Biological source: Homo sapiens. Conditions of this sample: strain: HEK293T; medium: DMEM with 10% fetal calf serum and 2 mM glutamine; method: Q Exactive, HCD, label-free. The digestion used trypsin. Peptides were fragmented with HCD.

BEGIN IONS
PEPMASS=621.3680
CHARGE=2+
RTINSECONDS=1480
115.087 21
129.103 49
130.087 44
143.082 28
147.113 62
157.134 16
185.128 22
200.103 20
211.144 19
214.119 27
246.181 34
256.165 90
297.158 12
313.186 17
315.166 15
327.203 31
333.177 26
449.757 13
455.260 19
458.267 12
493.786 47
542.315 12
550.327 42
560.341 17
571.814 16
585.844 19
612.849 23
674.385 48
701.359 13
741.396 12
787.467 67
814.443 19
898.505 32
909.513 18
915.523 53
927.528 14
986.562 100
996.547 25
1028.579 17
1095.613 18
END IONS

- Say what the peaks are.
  [(147.113, "y1"), (246.181, "y2"), (560.341, "y5"), (674.385, "y6"), (787.467, "y7"), (915.523, "y8"), (458.267, "y8²⁺"), (986.562, "y9"), (493.786, "y9²⁺"), (550.327, "y10²⁺"), (585.844, "y11²⁺"), (143.082, "b2"), (256.165, "b3"), (327.203, "b4"), (455.260, "b5"), (996.547, "b10"), (1095.613, "b11"), (129.103, "y1-H2O"), (130.087, "y1-NH3"), (898.505, "y8-NH3"), (449.757, "y8-NH3²⁺"), (115.087, "a2"), (612.849, "precursor-NH3²⁺"), (157.134, "int. AI-CO"), (185.128, "int. AI"), (200.103, "int. AQ"), (297.158, "int. GKE-H2O"), (313.186, "int. IAQ"), (315.166, "int. GKE")]

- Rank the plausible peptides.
  AAIAQLNGKEVK
P(correct): 90%